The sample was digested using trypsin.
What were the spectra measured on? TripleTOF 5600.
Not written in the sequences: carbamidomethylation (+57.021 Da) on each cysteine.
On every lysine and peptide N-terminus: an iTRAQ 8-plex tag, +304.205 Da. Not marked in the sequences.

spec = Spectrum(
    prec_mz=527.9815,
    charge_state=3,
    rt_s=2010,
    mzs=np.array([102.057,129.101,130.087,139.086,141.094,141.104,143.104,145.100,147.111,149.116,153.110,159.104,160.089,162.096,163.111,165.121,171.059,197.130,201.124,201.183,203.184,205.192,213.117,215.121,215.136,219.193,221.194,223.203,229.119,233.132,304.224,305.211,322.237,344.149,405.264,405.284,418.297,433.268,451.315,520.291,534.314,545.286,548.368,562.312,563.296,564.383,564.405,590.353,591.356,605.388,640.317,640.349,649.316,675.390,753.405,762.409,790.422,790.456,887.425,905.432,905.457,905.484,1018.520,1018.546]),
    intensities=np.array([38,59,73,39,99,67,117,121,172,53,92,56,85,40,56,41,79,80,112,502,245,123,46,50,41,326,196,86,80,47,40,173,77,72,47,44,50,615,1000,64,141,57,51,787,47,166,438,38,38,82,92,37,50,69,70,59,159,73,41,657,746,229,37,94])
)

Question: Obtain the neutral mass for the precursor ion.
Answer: By the relation M = (m/z − 1.00728) × 3, M is 1580.923 Da.

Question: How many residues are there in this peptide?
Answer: Residues: 8.

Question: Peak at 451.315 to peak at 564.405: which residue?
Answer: The interval measures 113.090 and matches leucine or isoleucine (L/I), residue mass 113.084.

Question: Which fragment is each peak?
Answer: {"451.315": "y_1 +K", "564.405": "y_2 +L", "433.268": "b_1 +Q", "562.312": "b_2 +E", "675.390": "b_3 +L", "790.422": "b_4 +D", "905.457": "b_5 +D", "1018.546": "b_6 +I", "545.286": "b_2-NH3", "887.425": "b_5-H2O", "534.314": "a_2", "201.124": "internal-LD-CO", "229.119": "internal-LD", "305.211": "intact tag"}

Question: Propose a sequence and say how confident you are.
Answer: {"QELDDILK": "99%"}

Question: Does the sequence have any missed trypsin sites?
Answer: The peptide contains none.

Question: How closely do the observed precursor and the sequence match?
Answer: Calculation gives m/z 527.9818, hence an error of -0.5 ppm.